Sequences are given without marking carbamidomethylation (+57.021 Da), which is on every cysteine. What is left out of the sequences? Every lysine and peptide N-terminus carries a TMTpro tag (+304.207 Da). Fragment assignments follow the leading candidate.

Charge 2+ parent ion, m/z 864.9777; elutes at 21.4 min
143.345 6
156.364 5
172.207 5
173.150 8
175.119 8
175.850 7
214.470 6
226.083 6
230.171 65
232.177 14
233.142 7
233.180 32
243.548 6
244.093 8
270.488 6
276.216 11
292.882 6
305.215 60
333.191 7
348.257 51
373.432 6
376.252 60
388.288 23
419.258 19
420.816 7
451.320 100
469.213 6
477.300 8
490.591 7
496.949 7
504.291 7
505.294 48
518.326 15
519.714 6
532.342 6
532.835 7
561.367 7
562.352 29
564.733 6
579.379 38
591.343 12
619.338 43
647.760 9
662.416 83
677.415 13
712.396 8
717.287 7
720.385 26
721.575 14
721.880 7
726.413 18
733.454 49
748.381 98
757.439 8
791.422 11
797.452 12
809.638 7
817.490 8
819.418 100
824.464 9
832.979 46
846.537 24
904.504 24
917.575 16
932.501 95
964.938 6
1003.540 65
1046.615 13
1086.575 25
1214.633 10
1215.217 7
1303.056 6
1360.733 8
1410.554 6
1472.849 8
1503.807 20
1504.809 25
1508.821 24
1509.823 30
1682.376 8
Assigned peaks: 451.320 y(1) +K, 579.379 y(2) +Q, 726.413 y(3) +M(ox), 797.452 y(4) +A, 376.252 b(1) +A, 505.294 b(2) +E, 619.338 b(3) +N, 748.381 b(4) +E, 819.418 b(5) +A, 932.501 b(6) +L, 1003.540 b(7) +A, 561.367 y(2)-H2O, 562.352 y(2)-NH3, 662.416 y(3)-CH4SO, 733.454 y(4)-CH4SO, 846.537 y(5)-CH4SO, 917.575 y(6)-CH4SO, 1046.615 y(7)-CH4SO, 1086.575 b(8)-CH4SO, 1214.633 b(9)-CH4SO, 348.257 a(1), 477.300 a(2), 591.343 a(3), 720.385 a(4), 791.422 a(5), 904.504 a(6), 832.979 prec-CH4SO++, 226.083 int. EN-H2O, 244.093 int. EN, 305.215 tag ion
Candidates, best first:
* AENEALAM(ox)QK: very strong
Mods: oxidation on M8 | Matched intensity: 68% | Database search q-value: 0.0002 | Order not fixed by the main ion series: none

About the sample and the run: Taxonomy: Rattus norvegicus. The sample: material: whole brain. Proteolysis was carried out with trypsin. The spectra come from Orbitrap Fusion, and fragmentation was by HCD.